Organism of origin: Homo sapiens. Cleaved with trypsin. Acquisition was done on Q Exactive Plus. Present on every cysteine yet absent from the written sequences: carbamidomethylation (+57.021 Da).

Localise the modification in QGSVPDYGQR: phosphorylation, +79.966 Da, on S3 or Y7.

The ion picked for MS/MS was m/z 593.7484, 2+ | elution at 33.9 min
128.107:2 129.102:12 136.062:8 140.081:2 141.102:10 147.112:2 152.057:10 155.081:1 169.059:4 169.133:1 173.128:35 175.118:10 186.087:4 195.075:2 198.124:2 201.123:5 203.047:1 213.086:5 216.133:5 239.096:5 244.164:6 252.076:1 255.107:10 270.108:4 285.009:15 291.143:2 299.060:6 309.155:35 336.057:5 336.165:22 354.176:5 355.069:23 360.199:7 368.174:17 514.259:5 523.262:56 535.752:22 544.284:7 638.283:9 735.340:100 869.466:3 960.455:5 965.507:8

Take y(6)(2+) at 368.174, y(4) at 523.262 and y(6) at 735.340: this evidence fits S3 and not Y7. Modification site S3, peptide QGS[Phospho]VPDYGQR.

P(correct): 99%
Peak identities:
ion	m/z
b(2)-NH3	169.06
y(1)	175.12
b(2)	186.09
int(PD)	213.09
b(3)-H3PO4	255.11
b(3)-NH3	336.06
b(4)-H3PO4	354.18
y(3)	360.20
y(6)(2+)	368.17
y(4)	523.26
y(5)	638.28
y(6)	735.34
y(9)-H3PO4	960.46